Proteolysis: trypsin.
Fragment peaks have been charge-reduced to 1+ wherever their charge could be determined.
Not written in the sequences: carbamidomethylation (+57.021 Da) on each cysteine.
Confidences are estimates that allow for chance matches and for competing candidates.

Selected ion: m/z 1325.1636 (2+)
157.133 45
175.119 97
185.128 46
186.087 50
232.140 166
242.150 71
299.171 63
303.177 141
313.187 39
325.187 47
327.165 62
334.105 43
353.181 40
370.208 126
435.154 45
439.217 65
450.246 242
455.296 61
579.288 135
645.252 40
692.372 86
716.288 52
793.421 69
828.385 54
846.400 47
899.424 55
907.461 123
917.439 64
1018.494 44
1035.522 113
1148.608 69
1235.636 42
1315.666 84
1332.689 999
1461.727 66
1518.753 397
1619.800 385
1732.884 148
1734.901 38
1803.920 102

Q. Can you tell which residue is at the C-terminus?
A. Arginine, R.

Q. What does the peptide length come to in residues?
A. Peptide length = 25 residues.

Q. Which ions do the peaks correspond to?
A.
157.133 a2
175.119 y1
185.128 b2
186.087 internal QG
232.140 y2
242.150 internal LQ
299.171 internal LQG
303.177 y3
313.187 b3
334.105 internal DM(+15.99)A
353.181 b4-NH3
370.208 b4
435.154 internal TDM(+15.99)A
450.246 y4
579.288 y5
692.372 y6
793.421 y7
828.385 b8-H2O
846.400 b8
899.424 b9-H2O
907.461 y8
917.439 b9
1018.494 y9-NH3
1035.522 y9
1148.608 y10
1235.636 y11
1315.666 y12-NH3
1332.689 y12
1461.727 y13
1518.753 y14
1619.800 y15
1732.884 y16
1803.920 y17

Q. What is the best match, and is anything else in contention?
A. ALQGLTDM(+15.99)ALTGEPSLQNTLEFAGR - 99%

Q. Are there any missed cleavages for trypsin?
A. Zero.